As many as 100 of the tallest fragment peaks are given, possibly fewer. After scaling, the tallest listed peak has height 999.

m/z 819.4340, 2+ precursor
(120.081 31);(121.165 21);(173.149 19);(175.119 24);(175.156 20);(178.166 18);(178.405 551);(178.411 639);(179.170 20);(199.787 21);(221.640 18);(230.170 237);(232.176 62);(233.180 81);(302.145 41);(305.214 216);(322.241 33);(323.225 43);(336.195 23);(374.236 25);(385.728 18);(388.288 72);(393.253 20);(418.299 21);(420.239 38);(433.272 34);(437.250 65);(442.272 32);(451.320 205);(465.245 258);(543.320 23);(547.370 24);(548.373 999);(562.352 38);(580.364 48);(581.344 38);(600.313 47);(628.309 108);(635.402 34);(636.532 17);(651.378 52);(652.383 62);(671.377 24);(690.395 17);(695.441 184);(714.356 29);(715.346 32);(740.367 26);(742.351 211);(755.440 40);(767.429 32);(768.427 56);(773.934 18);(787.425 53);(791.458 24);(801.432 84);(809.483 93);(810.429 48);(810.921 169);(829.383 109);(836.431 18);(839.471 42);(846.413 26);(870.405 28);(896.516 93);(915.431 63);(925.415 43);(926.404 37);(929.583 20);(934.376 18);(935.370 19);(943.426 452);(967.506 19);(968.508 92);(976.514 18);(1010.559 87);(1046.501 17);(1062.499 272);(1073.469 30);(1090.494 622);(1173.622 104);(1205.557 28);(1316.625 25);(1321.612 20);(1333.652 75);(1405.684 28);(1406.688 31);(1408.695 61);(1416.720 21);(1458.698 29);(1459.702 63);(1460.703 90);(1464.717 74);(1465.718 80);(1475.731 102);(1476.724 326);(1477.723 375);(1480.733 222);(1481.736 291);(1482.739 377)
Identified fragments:
y(1) 451.320
y(2) 548.373
y(3) 695.441
y(4) 809.483
y(5) 896.516
y(6) 1010.559
y(7) 1173.622
b(1) 465.245
b(2) 628.309
b(3) 742.351
b(4) 829.383
b(5) 943.426
b(6) 1090.494
b(5)-H2O 925.415
b(5)-NH3 926.404
b(6)-NH3 1073.469
a(1) 437.250
a(2) 600.313
a(3) 714.356
a(5) 915.431
a(6) 1062.499
precursor-H2O^2 810.429
precursor-NH3^2 810.921
immonium F 120.081
cleaved tag 305.214
Rank 1: (+304.21)-C(+57.02)YNSNFPK(+304.21)
Match confidence: almost certain, 99%
PTMs: a TMTpro tag on the N-terminus, carbamidomethylation on C1 and a TMTpro tag on K8
Precursor mass error: +0.4 ppm
Share of listed intensity explained: 45%
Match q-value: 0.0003
Specificity: one end was not made by the enzyme
Residues whose order the peaks leave open: none

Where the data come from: The specimen is from Homo sapiens. Sample details: strain: HCT116; material: cell lysate; extract: soluble fraction after 48-58 °C heat gradient; multiplexed treatments: water control, O-acetyl-ADP-ribose, ADP-ribose, nicotinamide, NAD, AMP (1 mM each). Digest: trypsin. MS instrument: Orbitrap Fusion Lumos | fragmentation: HCD.